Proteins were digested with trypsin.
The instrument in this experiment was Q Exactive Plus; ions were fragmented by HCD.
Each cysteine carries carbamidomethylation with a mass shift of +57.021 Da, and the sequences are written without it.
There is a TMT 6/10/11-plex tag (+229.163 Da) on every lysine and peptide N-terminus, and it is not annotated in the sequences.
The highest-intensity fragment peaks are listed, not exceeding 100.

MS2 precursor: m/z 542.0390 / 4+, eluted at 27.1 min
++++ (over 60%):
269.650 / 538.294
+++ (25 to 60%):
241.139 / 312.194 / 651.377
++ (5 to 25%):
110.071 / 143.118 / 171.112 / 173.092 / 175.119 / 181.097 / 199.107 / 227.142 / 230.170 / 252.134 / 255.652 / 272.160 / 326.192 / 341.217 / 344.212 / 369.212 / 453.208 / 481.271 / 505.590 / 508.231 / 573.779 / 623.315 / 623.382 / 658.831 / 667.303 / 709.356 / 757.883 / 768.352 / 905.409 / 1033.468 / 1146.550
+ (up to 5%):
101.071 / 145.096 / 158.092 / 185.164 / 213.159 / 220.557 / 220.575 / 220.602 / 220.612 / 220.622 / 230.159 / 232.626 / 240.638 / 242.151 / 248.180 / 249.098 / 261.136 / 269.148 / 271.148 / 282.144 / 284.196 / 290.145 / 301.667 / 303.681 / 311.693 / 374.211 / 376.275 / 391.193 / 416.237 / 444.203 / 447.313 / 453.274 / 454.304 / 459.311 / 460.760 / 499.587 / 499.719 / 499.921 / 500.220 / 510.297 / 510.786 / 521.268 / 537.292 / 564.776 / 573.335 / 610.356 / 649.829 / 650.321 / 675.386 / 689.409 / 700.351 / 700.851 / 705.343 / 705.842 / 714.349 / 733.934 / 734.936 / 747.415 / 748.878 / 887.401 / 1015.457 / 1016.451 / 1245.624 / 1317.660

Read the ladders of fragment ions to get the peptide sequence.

The precursor ion (m/z 542.0390, charge 4+) has a neutral mass of 2164.127 Da.

In the y series, reading runs from the C-terminus and begins at water plus a proton (19.018):
y1 175.119: +156.101 = R
y2 290.145: +115.026 = D
y3 391.193: +101.048 = T
y5 667.303: +276.110 = perhaps E + F (order unknown)
y6 768.352: +101.049 = T
y7 905.409: +137.057 = H
y8 1033.468: +128.059 = Q
y9 1146.550: +113.082 = L/I
y10 1245.624: +99.074 = V
Subtract the last y ion from the whole peptide (MH+): 919.51 = unidentified residues

b ions, from the N-terminus, starting at a proton (1.007):
b1 344.212: +343.205 = N with the terminal +229.16
b2 481.271: +137.059 = H
b3 538.294: +57.023 = G
b4 651.377: +113.083 = L/I

Across the two ladders, b 651.377 to the complement of y 1245.624: 269.14 = unidentified residues

The steps fix NHGL[gap 269.14]VLQHT[gap 276.110]TDR, where a mass stands for residues that they leave open. L = Leu or Ile.

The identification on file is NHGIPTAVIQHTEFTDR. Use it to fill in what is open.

PTA accounts for the 269.14 gap (calc. 269.138).
EF accounts for the 276.110 gap (calc. 276.111).
The whole peptide comes to 2164.123 Da, against 2164.127 measured.

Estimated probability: 99%
Explained peaks: {"101.07": "imm(Q)", "110.07": "imm(H)", "143.12": "int. GI-CO", "145.10": "int. TA-CO", "158.09": "y1-NH3", "171.11": "int. GI", "173.09": "int. TA", "175.12": "y1", "181.10": "int. PT-H2O", "185.16": "int. VI-CO", "199.11": "int. PT", "213.16": "int. VI", "230.17": "intact tag", "232.63": "b2-NH3++", "241.14": "b2++", "242.15": "int. IQ", "261.14": "b3-NH3++", "269.65": "b3++", "272.16": "int. TAV", "284.20": "int. AVI", "290.15": "y2", "326.19": "b4++", "341.22": "int. VIQ", "344.21": "b1", "369.21": "int. GIPT", "391.19": "y3", "416.24": "b6-H2O++", "444.20": "y7-H2O++", "453.21": "y7++", "453.27": "a2", "460.76": "b7++", "481.27": "b2", "505.59": "y13+++", "508.23": "y8-H2O++", "510.30": "b8++", "521.27": "b3-NH3", "538.29": "b3", "564.78": "y9-H2O++", "573.78": "y9++", "610.36": "int. PTAVIQ", "623.32": "y10++", "623.38": "a4", "649.83": "y11-H2O++", "650.32": "y11-NH3++", "651.38": "b4", "658.83": "y11++", "667.30": "y5", "700.35": "y12-H2O++", "700.85": "y12-H2O++ isotope", "709.36": "y12++", "748.88": "y13-H2O++", "757.88": "y13++", "768.35": "y6", "887.40": "y7-H2O", "905.41": "y7", "1015.46": "y8-H2O", "1016.45": "y8-NH3", "1033.47": "y8", "1146.55": "y9", "1245.62": "y10"}